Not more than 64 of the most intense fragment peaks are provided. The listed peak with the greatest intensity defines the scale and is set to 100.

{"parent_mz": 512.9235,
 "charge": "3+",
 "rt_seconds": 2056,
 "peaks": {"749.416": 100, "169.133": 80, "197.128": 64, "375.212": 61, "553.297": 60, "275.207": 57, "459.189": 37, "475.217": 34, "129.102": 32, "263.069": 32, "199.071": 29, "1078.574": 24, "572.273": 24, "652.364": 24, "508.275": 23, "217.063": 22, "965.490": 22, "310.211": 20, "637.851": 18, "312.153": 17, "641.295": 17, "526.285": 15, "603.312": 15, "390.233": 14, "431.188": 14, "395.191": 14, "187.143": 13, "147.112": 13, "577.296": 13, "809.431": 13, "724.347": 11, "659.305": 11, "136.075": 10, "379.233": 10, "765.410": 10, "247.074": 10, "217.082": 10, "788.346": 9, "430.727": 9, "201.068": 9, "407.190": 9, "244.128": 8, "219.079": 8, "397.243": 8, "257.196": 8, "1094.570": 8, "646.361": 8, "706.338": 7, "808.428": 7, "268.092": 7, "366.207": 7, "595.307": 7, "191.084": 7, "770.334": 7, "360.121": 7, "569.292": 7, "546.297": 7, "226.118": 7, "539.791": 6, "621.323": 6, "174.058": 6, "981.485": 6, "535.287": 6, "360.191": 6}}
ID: M[Oxidation]DPVLSEPVYDKK, almost certain, 99%
Chemical formula: C68H109N15O23S | Calculated mass: 1535.7541 Da | Precursor error: -3.6 ppm | Order taken from the database: M1-D2
Peak identities: 129.102 is y1-H2O, 136.075 is Y immonium, 147.112 is y1, 169.133 is int PV-CO, 197.128 is int PV, 199.071 is b2-CH4SO, 217.082 is int SE, 244.128 is int DK, 257.196 is y2-H2O, 263.069 is b2, 275.207 is y2, 310.211 is int PVL, 312.153 is int DPV, 360.121 is b3, 360.191 is int PVY, 366.207 is y6-H2O^2, 375.212 is y6^2, 390.233 is y3, 395.191 is b4-CH4SO, 397.243 is int PVLS, 407.190 is int YDK, 430.727 is y7-H2O^2, 459.189 is b4, 475.217 is int PVYD, 508.275 is b5-CH4SO, 526.285 is int PVLSE, 535.287 is y4-H2O, 539.791 is y9^2, 553.297 is y4, 572.273 is b5, 595.307 is b6-CH4SO, 603.312 is int PVYDK, 637.851 is y11^2, 641.295 is b6-H2O, 652.364 is y5, 659.305 is b6, 724.347 is b7-CH4SO, 749.416 is y6, 770.334 is b7-H2O, 788.346 is b7, 965.490 is y8, 1078.574 is y9

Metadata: The sample was prepared from Homo sapiens. Protein cleavage by trypsin. Fragmentation mode: HCD.